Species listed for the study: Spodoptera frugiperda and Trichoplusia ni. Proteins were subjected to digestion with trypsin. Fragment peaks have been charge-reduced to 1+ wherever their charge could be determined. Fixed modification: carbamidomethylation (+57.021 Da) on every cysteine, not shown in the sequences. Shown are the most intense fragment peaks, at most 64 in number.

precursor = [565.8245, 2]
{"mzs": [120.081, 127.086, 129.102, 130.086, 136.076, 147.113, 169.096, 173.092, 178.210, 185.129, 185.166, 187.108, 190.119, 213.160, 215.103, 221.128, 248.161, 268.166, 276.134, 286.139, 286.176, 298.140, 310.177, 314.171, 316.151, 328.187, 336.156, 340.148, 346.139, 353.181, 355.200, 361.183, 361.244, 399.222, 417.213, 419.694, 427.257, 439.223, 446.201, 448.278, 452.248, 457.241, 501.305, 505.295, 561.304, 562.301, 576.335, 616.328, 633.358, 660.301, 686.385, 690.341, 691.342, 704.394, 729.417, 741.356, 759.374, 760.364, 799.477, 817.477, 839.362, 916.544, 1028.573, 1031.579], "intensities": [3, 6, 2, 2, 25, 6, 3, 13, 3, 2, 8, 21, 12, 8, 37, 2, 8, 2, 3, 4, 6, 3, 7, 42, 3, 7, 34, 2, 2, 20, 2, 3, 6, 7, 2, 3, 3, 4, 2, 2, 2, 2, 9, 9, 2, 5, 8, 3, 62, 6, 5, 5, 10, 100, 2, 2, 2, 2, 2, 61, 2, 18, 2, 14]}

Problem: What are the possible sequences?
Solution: VDVLAGAGSLTK, probability 99%

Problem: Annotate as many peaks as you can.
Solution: y1 (147.11), y2 (248.16), y3 (361.24), y4 (448.28), y5 (505.30), y6 (576.34), y7 (633.36), y8 (704.39), y9 (817.48), y10 (916.54), y11 (1031.58), b2 (215.10), b3 (314.17), b4 (427.26), y1-H2O (129.10), y1-NH3 (130.09), y7-NH3 (616.33), y8-H2O (686.39), y9-H2O (799.48), a2 (187.11), a3 (286.18), int LA (185.13), int VL-CO (185.17), int VL (213.16), int DVL (328.19), int DVLA (399.22)

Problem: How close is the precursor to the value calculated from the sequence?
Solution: Since the calculated m/z is 565.8244, the error works out to +0.1 ppm.